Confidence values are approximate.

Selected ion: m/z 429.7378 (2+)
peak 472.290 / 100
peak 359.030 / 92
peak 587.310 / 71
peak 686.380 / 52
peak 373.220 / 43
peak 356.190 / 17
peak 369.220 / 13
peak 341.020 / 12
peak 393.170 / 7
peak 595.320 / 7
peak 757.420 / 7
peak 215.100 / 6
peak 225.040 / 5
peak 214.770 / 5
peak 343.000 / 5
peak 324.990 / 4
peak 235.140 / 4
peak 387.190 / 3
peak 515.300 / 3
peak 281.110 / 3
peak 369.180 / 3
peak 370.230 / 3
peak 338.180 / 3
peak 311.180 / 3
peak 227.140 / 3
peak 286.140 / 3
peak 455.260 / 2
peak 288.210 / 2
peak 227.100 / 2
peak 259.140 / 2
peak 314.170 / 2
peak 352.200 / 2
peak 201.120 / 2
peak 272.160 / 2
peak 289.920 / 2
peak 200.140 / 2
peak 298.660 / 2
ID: TAVDVPTR
Conf.: secure
Mods: none; Calculated monoisotopic mass: 857.4607 Da; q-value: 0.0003
Peak assignments: y2-NH3 259.14, b3 272.16, AVD internal 286.14, VDV internal 314.17, y3-NH3 356.19, b4-H2O 369.18, y3 373.22, b4 387.19, y4-NH3 455.26, y4 472.29, y5 587.31, y6 686.38, y7 757.42

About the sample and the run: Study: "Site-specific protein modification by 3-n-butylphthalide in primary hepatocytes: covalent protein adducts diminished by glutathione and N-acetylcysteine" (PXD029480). The sample was obtained from Rattus norvegicus. Enzyme: trypsin. Instrument: Q Exactive HF-X.